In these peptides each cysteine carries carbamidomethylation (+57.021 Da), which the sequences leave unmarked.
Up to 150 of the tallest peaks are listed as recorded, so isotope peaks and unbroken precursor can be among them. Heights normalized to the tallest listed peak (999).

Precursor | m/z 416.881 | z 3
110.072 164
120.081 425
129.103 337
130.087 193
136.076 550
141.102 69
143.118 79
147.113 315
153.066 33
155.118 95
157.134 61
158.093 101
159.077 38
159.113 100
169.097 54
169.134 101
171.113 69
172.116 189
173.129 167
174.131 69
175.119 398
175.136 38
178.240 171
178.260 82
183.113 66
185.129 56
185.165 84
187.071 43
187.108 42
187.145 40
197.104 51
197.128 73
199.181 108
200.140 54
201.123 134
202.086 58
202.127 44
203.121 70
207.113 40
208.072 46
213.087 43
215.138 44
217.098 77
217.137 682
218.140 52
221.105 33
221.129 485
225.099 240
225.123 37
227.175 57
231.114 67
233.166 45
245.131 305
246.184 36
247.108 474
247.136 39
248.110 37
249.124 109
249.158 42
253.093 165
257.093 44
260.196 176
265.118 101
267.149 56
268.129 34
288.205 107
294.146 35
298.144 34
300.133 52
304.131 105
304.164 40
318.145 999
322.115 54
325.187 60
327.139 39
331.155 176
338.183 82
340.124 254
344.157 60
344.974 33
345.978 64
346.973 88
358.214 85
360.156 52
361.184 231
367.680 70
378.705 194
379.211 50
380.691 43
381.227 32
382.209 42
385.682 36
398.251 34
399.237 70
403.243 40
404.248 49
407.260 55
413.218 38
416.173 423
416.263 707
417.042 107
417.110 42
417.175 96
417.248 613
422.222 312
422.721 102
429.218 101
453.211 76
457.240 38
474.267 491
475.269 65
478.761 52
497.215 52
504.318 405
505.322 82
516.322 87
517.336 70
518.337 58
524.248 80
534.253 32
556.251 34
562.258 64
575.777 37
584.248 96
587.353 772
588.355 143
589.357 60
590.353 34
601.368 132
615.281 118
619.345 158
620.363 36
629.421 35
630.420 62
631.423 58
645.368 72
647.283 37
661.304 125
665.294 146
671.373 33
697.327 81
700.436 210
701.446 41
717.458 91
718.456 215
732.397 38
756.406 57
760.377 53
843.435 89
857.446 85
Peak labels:
- y1 +K, 147.113
- y2 +L, 260.196
- y4 +PF, 504.318
- y5 +D, 619.345
- y6 +H, 756.406
- y6++, 378.705
- y7 +S, 843.435
- y7++, 422.222
- y8++ +I, 478.761
- y1-H2O, 129.103
- y1-NH3, 130.087
- y7-H2O++, 413.218
- a2, 265.118
- int. SHD-H2O, 322.115
- int. ISH, 338.183
- int. SHD, 340.124
- int. DPF, 360.156
- int. ISHD, 453.211
- int. HDPF, 497.215
- imm. H, 110.072
- imm. F, 120.081
- imm. Y, 136.076
- y6++ 13C, 379.211
- y7++ 13C, 422.721
- y4 13C, 505.322
Candidate: EYISHDPFLK
Assignment confidence: very strong, 99%
Molecular formula: C59H85N13O17
Intensity explained: 23%
Bonds covered: 7 of 9
Probable second peptide in the scan: MLIIGER (2+, m/z 416.24): y1 175.119, b2 245.131, b3 358.214, y3 361.184, y4 474.267, y5 587.353, y6 700.436

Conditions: The sample derives from Moorella thermoacetica ATCC 39073. Proteolytic enzyme: trypsin. These are HCD spectra acquired on Orbitrap Fusion Lumos.